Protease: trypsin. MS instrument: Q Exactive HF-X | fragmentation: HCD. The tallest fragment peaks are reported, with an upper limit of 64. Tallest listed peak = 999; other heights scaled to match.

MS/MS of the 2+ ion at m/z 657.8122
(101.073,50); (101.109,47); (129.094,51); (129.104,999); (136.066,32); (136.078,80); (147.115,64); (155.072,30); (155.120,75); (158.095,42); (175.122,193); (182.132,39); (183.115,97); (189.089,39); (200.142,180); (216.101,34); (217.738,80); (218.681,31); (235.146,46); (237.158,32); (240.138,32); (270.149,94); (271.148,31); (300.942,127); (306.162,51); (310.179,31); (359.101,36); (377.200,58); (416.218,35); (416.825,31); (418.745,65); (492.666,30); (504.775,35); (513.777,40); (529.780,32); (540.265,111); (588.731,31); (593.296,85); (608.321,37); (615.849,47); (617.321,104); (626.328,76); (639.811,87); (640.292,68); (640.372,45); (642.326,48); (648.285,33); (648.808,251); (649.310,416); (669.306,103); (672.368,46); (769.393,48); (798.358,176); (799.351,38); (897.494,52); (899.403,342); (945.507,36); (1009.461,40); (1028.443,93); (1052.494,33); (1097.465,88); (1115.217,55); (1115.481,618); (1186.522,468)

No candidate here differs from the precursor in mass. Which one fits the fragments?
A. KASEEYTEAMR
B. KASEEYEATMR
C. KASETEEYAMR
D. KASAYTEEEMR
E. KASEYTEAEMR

Which one? C, KASETEEYAMR. Looking at matched b and y ions, we get 10 for A, 9 for B, 13 for C, 7 for D and 9 for E.

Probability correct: 99%
Annotation:
y1+ 175.122
y2+ 306.162
y3+ 377.200
y4+ 540.265
y5+ 669.306
y6+ 798.358
y7+ 899.403
y8+ 1028.443
y9+ 1115.481
y10+ 1186.522
b2+ 200.142
b4+ 416.218
b9+ 1009.461
y1-NH3+ 158.095
y9-H2O+ 1097.465
b2-H2O+ 182.132
b2-NH3+ 183.115
b3-NH3+ 270.149
a1+ 101.109
parent-H2O++ 648.808
immonium Y 136.078